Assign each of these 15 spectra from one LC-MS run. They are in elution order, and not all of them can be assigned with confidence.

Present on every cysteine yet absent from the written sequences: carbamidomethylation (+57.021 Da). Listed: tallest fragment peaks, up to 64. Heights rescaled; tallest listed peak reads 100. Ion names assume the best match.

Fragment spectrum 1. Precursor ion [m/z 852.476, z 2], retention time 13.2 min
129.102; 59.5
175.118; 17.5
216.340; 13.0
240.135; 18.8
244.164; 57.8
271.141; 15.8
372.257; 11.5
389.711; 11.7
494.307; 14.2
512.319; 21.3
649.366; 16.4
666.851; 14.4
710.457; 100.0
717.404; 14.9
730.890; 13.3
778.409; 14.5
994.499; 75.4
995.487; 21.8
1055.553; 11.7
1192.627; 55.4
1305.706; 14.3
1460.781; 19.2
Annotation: 244.16 y2 +PK, 372.26 y3 +K, 710.46 y6 +PLQ, 1055.55 y9 +ETD, 1192.63 y10 +H, 1305.71 y11 +L, 717.40 y12++ +K, 271.14 b3 +AAQ, 512.32 b5 +KL, 649.37 b6 +H, 778.41 b7 +E, 389.71 b7++, 994.50 b9 +TD, 666.85 b12++ +PLQ, 1460.78 b13 +K, 730.89 b13++, 129.10 y1-H2O, 494.31 b5-H2O
Proposed peptide: AAQKLHETDPLQKPK (0.99)
Stretches of unproven order: A1-Q3, T8-D9, P10-Q12, P14-K15

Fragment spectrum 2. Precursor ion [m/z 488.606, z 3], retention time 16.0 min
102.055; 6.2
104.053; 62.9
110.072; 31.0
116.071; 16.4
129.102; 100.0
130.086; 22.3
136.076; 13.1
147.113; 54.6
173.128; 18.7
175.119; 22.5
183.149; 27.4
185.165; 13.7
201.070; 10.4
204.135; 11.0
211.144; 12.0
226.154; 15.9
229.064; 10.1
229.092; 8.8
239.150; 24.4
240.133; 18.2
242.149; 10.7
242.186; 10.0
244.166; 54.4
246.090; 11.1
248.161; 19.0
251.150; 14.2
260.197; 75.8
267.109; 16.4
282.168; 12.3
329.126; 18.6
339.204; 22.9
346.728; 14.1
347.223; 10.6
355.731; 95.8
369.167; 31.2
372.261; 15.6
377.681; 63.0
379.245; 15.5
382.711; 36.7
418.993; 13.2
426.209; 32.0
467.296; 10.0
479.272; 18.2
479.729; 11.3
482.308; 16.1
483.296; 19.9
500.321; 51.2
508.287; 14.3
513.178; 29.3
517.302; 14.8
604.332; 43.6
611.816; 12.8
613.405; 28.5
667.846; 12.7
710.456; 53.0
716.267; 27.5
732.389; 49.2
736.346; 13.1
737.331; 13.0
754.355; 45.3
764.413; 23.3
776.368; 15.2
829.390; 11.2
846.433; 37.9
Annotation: 147.11 y1 +K, 244.17 y2 +P, 372.26 y3 +K, 500.32 y4 +Q, 613.41 y5 +L, 710.46 y6 +P, 355.73 y6++, 611.82 y10++, 242.19 b2 +KI, 379.25 b3 +H, 508.29 b4 +E, 754.36 b6 +MD, 377.68 b6++, 426.21 b7++ +P, 129.10 y1-H2O, 130.09 y1-NH3, 226.15 y2-H2O, 482.31 y4-H2O, 483.30 y4-NH3, 242.15 y4-NH3++, 736.35 b6-H2O, 737.33 b6-NH3, 369.17 b6-NH3++, 183.15 internal PL-CO, 211.14 internal PL, 251.15 internal IH, 267.11 internal HE, 339.20 internal PLQ, 467.30 internal PLQK, 513.18 internal HEMD, 102.06 immonium E, 104.05 immonium M, 110.07 immonium H
Proposed peptide: KIHEMDPLQKPK (0.50); alternatively KLHEMDPLQKPK (0.50)
The I/L forms fit the peaks equally well.

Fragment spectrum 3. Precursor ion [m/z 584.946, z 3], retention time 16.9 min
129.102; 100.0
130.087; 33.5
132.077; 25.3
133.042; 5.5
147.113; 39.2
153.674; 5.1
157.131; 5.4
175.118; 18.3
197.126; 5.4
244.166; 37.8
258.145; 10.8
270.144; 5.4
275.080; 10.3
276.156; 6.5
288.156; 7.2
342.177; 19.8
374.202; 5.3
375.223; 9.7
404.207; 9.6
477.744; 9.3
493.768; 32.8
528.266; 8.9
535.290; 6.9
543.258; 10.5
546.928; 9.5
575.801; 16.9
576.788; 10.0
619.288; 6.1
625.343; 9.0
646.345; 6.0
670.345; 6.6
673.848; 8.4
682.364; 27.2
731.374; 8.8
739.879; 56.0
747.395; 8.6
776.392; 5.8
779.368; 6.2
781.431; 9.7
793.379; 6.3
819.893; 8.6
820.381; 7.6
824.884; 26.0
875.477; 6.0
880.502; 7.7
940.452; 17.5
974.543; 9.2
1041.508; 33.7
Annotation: 147.11 y1 +K, 276.16 y2 +E, 375.22 y3 +V, 619.29 y5 +ED, 747.40 y6 +K, 374.20 y6++, 875.48 y7 +K, 974.54 y8 +V, 625.34 y10++ +FQ, 682.36 y11++ +N, 739.88 y12++ +D, 819.89 y13++ +C, 546.93 y13+++, 275.08 b2 +NC, 129.10 y1-H2O, 130.09 y1-NH3, 258.15 y2-H2O, 673.85 y11-NH3++, 731.37 y12-NH3++, 133.04 immonium C(cam)
Proposed peptide: NCDNFQVKKEDVEK (0.99)
Stretches of unproven order: F5-Q6, E10-D11

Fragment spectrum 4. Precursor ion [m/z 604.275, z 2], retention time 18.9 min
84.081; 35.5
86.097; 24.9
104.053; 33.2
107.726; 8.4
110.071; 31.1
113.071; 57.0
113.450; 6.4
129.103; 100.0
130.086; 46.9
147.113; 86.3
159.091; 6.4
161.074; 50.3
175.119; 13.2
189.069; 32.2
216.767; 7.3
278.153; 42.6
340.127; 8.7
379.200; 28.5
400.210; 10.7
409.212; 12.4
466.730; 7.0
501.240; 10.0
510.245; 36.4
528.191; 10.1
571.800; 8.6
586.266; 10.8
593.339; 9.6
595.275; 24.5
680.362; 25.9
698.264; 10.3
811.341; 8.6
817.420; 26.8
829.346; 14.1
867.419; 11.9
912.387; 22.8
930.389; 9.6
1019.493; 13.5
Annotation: 147.11 y1 +K, 278.15 y2 +M, 379.20 y3 +T, 593.34 y5 +TI, 680.36 y6 +S, 817.42 y7 +H, 409.21 y7++, 466.73 y8++ +D, 528.19 b5, 829.35 b8 +STI, 930.39 b9 +T, 129.10 y1-H2O, 130.09 y1-NH3, 400.21 y7-H2O++, 698.26 b7-H2O, 811.34 b8-H2O, 912.39 b9-H2O, 595.28 precursor-H2O++, 340.13 internal DHS, 84.08 immonium K-NH3, 86.10 immonium L/I, 104.05 immonium M, 110.07 immonium H
Proposed peptide: GM[Oxidation]ADHSTITMK (0.95)
Stretches of unproven order: G1-A3, T7-I8

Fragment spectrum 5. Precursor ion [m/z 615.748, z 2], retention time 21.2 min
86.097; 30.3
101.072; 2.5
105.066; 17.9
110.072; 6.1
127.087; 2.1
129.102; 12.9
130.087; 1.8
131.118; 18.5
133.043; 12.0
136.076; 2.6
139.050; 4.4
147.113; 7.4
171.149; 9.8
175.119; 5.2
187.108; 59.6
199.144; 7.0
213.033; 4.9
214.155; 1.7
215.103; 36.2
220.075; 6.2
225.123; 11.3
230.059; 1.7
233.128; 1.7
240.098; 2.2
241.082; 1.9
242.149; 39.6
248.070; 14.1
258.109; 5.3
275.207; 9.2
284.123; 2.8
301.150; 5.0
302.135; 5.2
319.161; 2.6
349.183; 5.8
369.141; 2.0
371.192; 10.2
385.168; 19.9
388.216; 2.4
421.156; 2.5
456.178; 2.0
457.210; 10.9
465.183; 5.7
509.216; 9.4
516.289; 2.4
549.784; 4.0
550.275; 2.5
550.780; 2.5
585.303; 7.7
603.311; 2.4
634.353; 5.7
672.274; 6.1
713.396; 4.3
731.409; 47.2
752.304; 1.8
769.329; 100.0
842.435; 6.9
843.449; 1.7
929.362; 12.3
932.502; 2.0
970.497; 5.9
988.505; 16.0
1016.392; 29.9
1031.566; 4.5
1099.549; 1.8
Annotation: 175.12 y1 +R, 349.18 y3 +SS, 509.22 y4 +C, 672.27 y5 +Y, 769.33 y6 +P, 385.17 y6++, 929.36 y7 +C, 465.18 y7++, 1016.39 y8 +S, 215.10 b2 +DV, 302.14 b3 +S, 752.30 y6-NH3, 456.18 y7-H2O++, 284.12 b3-H2O, 187.11 a2, 220.08 internal SC-CO, 230.06 internal SC-H2O, 248.07 internal SC, 421.16 internal CPY, 133.04 immonium C(cam), 136.08 immonium Y
Proposed peptide: DVSCPYCSSR (0.99)
Stretches of unproven order: D1-V2

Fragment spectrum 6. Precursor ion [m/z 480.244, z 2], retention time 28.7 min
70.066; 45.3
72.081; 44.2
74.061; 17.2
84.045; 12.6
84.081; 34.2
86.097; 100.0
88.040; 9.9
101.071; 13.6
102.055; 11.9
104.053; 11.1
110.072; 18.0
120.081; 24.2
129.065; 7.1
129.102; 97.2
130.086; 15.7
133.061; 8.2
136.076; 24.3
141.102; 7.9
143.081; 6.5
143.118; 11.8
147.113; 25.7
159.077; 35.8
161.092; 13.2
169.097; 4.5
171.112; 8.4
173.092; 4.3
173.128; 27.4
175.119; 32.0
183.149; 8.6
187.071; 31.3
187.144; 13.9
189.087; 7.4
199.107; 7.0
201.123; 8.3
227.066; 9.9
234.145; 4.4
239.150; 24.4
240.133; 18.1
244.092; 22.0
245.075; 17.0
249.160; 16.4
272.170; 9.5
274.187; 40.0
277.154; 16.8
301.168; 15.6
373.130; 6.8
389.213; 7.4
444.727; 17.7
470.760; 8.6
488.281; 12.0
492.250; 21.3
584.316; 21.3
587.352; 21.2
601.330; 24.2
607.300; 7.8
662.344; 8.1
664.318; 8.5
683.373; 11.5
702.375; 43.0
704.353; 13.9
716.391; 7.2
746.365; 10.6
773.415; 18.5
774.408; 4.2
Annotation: 175.12 y1 +R, 274.19 y2 +V, 389.21 y3 +D, 488.28 y4 +V, 587.35 y5 +V, 716.39 y6 +E, 773.42 y7 +G, 187.07 b2 +DA, 244.09 b3 +G, 373.13 b4 +E, 88.04 a1, 159.08 a2, 72.08 immonium V, 84.05 immonium E-H2O, 102.06 immonium E
Proposed peptide: DAGEVVDVR (0.99)
Stretches of unproven order: D1-A2

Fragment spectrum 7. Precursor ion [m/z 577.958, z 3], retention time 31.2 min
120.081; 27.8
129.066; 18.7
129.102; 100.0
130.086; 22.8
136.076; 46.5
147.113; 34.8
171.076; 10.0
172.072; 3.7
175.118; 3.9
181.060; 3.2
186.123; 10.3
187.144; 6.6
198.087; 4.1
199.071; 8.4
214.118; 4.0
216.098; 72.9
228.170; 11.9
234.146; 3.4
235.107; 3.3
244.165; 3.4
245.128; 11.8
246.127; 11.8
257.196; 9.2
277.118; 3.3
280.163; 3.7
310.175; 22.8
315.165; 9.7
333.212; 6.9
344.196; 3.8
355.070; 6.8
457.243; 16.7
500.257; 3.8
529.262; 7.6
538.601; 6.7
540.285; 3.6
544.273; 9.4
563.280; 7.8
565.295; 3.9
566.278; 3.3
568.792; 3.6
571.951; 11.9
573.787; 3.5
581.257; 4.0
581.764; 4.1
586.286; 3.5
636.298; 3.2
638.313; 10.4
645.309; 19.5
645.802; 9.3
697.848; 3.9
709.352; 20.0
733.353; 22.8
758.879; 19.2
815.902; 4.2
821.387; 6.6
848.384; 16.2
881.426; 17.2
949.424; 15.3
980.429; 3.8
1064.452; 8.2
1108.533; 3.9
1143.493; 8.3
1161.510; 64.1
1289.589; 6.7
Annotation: 147.11 y1 +K, 310.18 y2 +Y, 457.24 y3 +F, 586.29 y4 +E, 733.35 y5 +F, 848.38 y6 +D, 949.42 y7 +T, 1064.45 y8 +D, 1161.51 y9 +P, 581.26 y9++, 1289.59 y10 +K, 645.31 y10++, 709.35 y11++ +K, 758.88 y12++ +V, 815.90 y13++ +N, 544.27 y13+++, 216.10 b2 +TN, 315.17 b3 +V, 500.26 b9++, 573.79 b10++ +F, 638.31 b11++ +E, 129.10 y1-H2O, 130.09 y1-NH3, 1143.49 y9-H2O, 636.30 y10-H2O++, 198.09 b2-H2O, 199.07 b2-NH3, 571.95 precursor-H2O+++, 186.12 internal NV-CO, 214.12 internal NV, 228.17 internal VK, 257.20 internal KK, 277.12 internal FE, 120.08 immonium F, 136.08 immonium Y, 581.76 y9++ isotope
Proposed peptide: TNVKKPDTDFEFYK (0.99)
Stretches of unproven order: none

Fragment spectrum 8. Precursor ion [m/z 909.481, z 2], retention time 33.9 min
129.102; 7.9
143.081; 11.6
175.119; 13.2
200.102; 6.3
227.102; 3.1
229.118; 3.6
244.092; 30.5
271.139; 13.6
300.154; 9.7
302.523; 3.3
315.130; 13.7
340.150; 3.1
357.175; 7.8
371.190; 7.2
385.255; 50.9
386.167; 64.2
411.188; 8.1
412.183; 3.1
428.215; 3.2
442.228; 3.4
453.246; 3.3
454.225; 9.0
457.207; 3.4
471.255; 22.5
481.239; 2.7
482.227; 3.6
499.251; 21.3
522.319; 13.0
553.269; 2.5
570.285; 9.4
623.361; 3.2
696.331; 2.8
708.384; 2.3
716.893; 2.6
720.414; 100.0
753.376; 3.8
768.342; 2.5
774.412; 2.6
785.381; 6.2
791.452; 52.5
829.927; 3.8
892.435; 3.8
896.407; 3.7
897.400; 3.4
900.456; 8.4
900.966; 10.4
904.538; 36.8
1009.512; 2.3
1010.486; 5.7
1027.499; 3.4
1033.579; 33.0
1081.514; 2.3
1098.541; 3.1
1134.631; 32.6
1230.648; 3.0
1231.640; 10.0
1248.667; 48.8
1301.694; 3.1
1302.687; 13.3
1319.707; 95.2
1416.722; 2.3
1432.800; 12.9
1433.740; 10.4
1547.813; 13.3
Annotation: 175.12 y1 +R, 385.26 y3 +PI, 522.32 y4 +H, 623.36 y5 +T, 720.41 y6 +P, 791.45 y7 +A, 904.54 y8 +L, 1033.58 y9 +E, 785.38 b8, 1027.50 b10 +EL, 1098.54 b11 +A, 696.33 b7-H2O, 896.41 b9-H2O, 897.40 b9-NH3, 1010.49 b10-NH3, 1081.51 b11-NH3, 900.97 precursor-NH3++, 315.13 internal NAE, 371.19 internal QEI, 386.17 internal ANAE, 428.22 internal EIAN, 442.23 internal AQEI
Proposed peptide: SAQEIANAELAPTHPIR (0.99)
Stretches of unproven order: S1-A8, P15-I16

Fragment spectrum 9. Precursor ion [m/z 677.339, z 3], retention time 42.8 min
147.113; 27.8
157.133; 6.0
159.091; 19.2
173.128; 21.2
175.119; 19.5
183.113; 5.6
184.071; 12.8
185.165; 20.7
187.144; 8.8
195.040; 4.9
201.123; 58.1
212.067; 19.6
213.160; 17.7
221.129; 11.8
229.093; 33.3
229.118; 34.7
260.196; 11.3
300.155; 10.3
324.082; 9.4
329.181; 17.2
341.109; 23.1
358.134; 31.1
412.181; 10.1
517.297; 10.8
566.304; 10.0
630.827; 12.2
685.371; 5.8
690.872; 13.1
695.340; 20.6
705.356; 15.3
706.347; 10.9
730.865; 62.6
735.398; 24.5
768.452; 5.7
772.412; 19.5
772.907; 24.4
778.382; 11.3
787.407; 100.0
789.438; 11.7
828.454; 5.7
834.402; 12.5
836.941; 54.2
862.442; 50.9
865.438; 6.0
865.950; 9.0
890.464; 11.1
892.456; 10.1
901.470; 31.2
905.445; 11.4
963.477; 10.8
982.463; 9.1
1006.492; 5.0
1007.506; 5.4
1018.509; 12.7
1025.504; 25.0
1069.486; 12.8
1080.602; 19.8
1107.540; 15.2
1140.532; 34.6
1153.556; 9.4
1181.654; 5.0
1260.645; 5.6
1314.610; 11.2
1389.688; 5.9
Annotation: 147.11 y1 +K, 260.20 y2 +L, 517.30 y5 +EGA, 1018.51 y9, 566.30 y10++ +I, 1260.65 y11 +E, 630.83 y11++, 1389.69 y12 +E, 695.34 y12++, 730.87 y13++ +A, 787.41 y14++ +L, 836.94 y15++ +V, 901.47 y16++ +E, 229.09 b2 +NN, 358.13 b3 +E, 892.46 y16-H2O++, 212.07 b2-NH3, 341.11 b3-NH3, 185.17 internal VL-CO, 201.12 internal EV-CO, 213.16 internal VL, 229.12 internal EV
Proposed peptide: NNEVLAEEITERDEGALK (0.99)
Stretches of unproven order: T10-D13, E14-A16

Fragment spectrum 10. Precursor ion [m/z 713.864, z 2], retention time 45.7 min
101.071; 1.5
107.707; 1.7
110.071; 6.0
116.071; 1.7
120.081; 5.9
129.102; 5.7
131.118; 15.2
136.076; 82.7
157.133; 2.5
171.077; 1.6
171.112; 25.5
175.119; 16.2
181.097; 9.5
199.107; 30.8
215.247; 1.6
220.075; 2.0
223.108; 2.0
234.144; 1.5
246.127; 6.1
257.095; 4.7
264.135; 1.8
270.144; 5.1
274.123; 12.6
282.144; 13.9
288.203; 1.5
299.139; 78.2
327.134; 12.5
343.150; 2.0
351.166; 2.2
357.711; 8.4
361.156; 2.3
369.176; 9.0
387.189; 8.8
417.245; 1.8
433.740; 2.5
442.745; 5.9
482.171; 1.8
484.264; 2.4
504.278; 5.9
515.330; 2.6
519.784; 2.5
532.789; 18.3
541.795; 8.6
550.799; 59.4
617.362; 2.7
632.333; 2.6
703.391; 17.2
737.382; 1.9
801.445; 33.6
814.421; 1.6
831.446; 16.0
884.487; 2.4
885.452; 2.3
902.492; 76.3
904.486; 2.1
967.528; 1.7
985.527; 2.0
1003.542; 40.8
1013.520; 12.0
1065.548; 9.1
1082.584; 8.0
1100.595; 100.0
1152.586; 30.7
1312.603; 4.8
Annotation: 175.12 y1 +R, 417.25 y3 +LE, 504.28 y4 +S, 617.36 y5 +L, 357.71 y6++ +P, 801.45 y7 +S, 902.49 y8 +T, 1003.54 y9 +T, 1100.60 y10 +P, 550.80 y10++, 632.33 y11++ +Y, 327.13 b2 +YY, 884.49 y8-H2O, 442.75 y8-H2O++, 985.53 y9-H2O, 1082.58 y10-H2O, 541.80 y10-H2O++, 299.14 a2, 171.11 internal PT-CO, 181.10 internal PT-H2O, 199.11 internal PT, 387.19 internal PTTS, 136.08 immonium Y
Proposed peptide: YYPTTSPLSLER (0.99)
Stretches of unproven order: L10-E11
Further peaks fit a co-eluting peptide: ICSYAQGMNLLR (2+), giving 274.12 b2, 288.20 y2, 361.16 b3, 515.33 y4, 703.39 y6, 831.45 y7, 1065.55 y9, 1152.59 y10

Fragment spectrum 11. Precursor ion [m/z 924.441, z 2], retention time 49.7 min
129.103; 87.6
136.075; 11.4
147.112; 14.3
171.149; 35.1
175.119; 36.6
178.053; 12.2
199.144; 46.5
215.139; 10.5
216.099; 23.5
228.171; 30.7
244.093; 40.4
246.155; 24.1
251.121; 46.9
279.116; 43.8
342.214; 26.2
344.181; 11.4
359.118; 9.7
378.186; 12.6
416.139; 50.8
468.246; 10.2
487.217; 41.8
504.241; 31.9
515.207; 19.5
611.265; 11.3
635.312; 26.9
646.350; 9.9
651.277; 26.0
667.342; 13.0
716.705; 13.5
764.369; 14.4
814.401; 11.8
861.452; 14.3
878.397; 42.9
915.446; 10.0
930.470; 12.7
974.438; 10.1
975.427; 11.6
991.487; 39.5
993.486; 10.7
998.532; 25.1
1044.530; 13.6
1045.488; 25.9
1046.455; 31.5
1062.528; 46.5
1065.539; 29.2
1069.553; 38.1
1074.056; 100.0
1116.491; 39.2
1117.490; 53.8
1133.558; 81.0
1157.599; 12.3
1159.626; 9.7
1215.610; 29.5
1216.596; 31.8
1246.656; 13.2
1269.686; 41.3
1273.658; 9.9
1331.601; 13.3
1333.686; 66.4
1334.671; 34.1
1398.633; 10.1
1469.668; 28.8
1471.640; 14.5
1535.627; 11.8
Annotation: 147.11 y1 +K, 504.24 y4 +NQD, 651.28 y5 +M[Oxidation], 764.37 y6 +L, 878.40 y7 +N, 991.49 y8 +L, 1062.53 y9 +A, 1133.56 y10 +A, 1246.66 y11 +I, 1333.69 y12 +S, 667.34 y12++, 244.09 b2 +NE, 359.12 b3 +D, 416.14 b4 +G, 515.21 b5 +V, 129.10 y1-H2O, 487.22 y4-NH3, 814.40 y7-CH4SO, 998.53 y9-CH4SO, 1044.53 y9-H2O, 1045.49 y9-NH3, 1269.69 y12-CH4SO, 216.10 a2, 915.45 precursor-H2O++
Proposed peptide: NEDGVSIAALNLM[Oxidation]NQDK (0.99)
Stretches of unproven order: N1-E2, N14-D16

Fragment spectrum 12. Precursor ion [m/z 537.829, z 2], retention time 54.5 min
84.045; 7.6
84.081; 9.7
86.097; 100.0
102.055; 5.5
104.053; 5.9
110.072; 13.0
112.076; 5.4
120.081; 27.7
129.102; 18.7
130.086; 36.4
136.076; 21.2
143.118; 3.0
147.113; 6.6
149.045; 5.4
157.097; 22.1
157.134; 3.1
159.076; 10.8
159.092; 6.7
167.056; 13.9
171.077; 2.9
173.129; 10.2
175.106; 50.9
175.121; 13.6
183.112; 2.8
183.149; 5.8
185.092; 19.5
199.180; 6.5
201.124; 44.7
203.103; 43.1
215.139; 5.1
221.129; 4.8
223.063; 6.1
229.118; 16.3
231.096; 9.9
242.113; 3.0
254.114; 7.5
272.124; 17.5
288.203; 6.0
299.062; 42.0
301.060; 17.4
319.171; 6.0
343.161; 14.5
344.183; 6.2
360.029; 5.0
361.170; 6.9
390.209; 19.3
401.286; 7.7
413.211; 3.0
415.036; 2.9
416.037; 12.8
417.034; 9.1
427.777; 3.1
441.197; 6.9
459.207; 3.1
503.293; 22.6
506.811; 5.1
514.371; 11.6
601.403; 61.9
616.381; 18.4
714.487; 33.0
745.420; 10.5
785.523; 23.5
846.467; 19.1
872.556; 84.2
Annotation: 175.12 y1 +R, 288.20 y2 +L, 401.29 y3 +I, 514.37 y4 +L, 714.49 y6 +VT, 785.52 y7 +A, 872.56 y8 +S, 203.10 b2 +TT, 361.17 b4 +SA, 427.78 y8-H2O++, 185.09 b2-H2O, 272.12 b3-H2O, 343.16 b4-H2O, 175.11 a2, 159.08 internal SA, 173.13 internal VT-CO, 183.11 internal VT-H2O, 201.12 internal VT, 215.14 internal TL, 86.10 immonium L/I
Proposed peptide: TTSAVTLILR (0.99)
Stretches of unproven order: V5-T6
Further peaks fit a co-eluting peptide: DITEIIASGR (2+), giving 229.12 b2, 319.17 y3, 390.21 y4, 459.21 b4, 503.29 y5, 616.38 y6, 745.42 y7, 846.47 y8

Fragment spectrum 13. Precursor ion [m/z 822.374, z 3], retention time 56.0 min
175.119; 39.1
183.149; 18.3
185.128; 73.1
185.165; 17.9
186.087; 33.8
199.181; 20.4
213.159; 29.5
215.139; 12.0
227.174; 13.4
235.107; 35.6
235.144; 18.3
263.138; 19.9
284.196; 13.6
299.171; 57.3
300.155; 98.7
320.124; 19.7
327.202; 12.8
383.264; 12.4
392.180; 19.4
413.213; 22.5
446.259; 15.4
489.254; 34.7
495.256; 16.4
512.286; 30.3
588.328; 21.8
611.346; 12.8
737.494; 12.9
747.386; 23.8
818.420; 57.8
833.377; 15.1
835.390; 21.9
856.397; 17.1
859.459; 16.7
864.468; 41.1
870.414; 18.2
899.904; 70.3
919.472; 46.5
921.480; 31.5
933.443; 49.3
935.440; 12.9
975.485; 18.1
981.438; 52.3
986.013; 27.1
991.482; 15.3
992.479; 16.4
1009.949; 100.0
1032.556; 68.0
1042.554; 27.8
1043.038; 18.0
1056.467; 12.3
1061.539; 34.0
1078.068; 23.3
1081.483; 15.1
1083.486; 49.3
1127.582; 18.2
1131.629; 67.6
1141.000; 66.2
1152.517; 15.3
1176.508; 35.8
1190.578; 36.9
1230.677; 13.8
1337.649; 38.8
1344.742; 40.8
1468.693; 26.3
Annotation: 175.12 y1 +R, 489.25 y3 +WQ, 856.40 y13++, 899.90 y14++ +S, 981.44 y15++ +Y, 1009.95 y16++ +G, 1083.49 y17++ +F, 1141.00 y18++ +D, 1176.51 y19++ +A, 185.13 b2 +LA, 300.16 b3 +D, 320.12 internal DFG
Proposed peptide: LADFGYSNDMFEKDTELWQR (0.90)
Stretches of unproven order: N8-L17, W18-Q19

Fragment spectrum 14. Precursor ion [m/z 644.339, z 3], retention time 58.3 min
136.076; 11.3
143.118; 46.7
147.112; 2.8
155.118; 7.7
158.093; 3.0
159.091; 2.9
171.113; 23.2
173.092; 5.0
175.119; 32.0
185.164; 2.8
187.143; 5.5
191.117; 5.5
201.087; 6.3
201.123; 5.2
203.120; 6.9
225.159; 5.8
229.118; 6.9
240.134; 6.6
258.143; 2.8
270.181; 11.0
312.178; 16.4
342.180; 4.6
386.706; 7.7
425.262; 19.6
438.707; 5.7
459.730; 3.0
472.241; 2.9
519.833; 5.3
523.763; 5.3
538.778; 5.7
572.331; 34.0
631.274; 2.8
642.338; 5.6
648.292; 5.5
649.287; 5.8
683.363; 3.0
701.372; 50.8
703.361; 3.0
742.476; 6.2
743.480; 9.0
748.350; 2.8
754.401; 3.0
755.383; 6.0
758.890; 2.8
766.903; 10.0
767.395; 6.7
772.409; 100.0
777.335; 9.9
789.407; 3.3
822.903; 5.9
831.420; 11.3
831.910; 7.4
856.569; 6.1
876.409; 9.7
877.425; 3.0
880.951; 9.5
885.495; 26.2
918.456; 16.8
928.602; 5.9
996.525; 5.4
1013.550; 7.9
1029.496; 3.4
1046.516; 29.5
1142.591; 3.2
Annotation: 175.12 y1 +R, 312.18 y2 +H, 425.26 y3 +L, 572.33 y4 +F, 701.37 y5 +E, 772.41 y6 +A, 386.71 y6++, 885.50 y7 +I, 1013.55 y8 +Q, 1142.59 y9 +E, 766.90 y12++ +KDF, 831.42 y13++ +E, 880.95 y14++ +V, 171.11 b2 +GL, 270.18 b3 +V, 642.34 b6 +EKD, 789.41 b7 +F, 918.46 b8 +E, 459.73 b8++, 1046.52 b9 +Q, 523.76 b9++, 158.09 y1-NH3, 683.36 y5-H2O, 342.18 y5-H2O++, 754.40 y6-H2O, 755.38 y6-NH3, 996.53 y8-NH3, 822.90 y13-NH3++, 1029.50 b9-NH3, 143.12 a2, 173.09 internal AE-CO, 201.09 internal AE, 201.12 internal VE-CO, 229.12 internal VE, 240.13 internal EK-H2O, 258.14 internal EK, 472.24 internal VEKD
Proposed peptide: GLVEKDFEQIAEFLHR (0.99)
Stretches of unproven order: G1-L2, K5-D6

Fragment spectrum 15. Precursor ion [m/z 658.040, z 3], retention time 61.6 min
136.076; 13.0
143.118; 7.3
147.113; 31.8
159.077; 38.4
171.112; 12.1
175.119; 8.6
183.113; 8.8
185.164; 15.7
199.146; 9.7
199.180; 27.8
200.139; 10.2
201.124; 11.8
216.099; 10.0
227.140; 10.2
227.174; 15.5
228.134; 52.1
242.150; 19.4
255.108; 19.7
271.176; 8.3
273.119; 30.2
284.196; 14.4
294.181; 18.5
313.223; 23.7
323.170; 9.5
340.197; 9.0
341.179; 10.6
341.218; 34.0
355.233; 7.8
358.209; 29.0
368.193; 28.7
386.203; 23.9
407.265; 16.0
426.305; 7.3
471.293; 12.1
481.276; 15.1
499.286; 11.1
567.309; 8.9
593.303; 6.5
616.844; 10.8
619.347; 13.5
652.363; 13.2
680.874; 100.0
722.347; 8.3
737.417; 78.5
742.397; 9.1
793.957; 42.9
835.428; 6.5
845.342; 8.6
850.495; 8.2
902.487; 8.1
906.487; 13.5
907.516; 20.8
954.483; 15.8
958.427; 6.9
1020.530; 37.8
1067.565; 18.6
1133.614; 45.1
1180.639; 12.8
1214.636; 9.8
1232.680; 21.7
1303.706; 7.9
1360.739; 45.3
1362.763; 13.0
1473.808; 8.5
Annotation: 147.11 y1 +K, 294.18 y2 +F, 407.27 y3 +L, 619.35 y5 +PD, 906.49 y7 +MR, 1020.53 y8 +N, 1133.61 y9 +L, 567.31 y9++, 1232.68 y10 +V, 616.84 y10++, 1303.71 y11 +A, 652.36 y11++, 1360.74 y12 +G, 680.87 y12++, 737.42 y13++ +I, 793.96 y14++ +L, 850.50 y15++ +L, 907.52 y17++ +GG, 159.08 b2 +SA, 216.10 b3 +G, 273.12 b4 +G, 386.20 b5 +L, 499.29 b6 +L, 255.11 b4-H2O, 368.19 b5-H2O, 481.28 b6-H2O, 1180.64 b13-NH3, 358.21 a5, 471.29 a6, 143.12 internal GL-CO, 171.11 internal GL, 199.18 internal LL-CO, 200.14 internal LN-CO, 227.17 internal LL, 228.13 internal LN, 242.15 internal IGA, 284.20 internal GLL, 341.22 internal GGLL, 355.23 internal LIGA
Proposed peptide: SAGGLLIGAVLNMRPDLFK (0.99)
Stretches of unproven order: S1-A2, M13-R14, P15-D16

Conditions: Digestion enzyme: trypsin. MS instrument: Q Exactive HF.